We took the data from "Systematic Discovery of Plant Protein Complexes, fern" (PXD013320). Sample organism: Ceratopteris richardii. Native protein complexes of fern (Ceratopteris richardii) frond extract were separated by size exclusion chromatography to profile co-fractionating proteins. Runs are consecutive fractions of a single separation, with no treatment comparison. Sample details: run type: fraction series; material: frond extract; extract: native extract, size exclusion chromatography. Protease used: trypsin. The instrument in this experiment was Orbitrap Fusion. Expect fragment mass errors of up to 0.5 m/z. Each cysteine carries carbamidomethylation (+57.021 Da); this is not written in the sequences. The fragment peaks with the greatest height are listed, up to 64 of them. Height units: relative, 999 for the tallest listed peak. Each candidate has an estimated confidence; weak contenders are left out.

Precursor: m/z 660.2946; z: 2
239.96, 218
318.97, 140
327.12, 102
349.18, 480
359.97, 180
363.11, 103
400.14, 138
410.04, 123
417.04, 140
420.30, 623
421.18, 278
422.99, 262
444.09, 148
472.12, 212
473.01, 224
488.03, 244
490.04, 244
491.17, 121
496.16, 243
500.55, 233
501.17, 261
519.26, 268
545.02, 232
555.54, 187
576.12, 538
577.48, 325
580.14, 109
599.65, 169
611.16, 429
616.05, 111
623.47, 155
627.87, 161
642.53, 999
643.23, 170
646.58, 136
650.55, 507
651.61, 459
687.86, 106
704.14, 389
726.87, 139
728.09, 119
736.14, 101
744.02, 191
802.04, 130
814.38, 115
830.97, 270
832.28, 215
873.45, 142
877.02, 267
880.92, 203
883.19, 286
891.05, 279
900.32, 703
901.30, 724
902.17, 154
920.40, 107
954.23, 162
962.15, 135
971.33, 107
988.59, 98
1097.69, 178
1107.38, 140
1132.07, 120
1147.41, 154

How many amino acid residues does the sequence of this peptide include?
A total of 12 residues.

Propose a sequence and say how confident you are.
DDEQQQGVASSR
Assignment confidence: almost certain, 99%

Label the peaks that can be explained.
* 900.32 = b8
* 420.30 = y4
* 576.12 = y6
* 349.18 = y3
* 704.14 = y7
* 519.26 = y5
* 501.17 = y5-H2O
* 488.03 = b4
* 832.28 = y8
* 359.97 = b3
* 814.38 = y8-H2O
* 616.05 = b5
* 971.33 = b9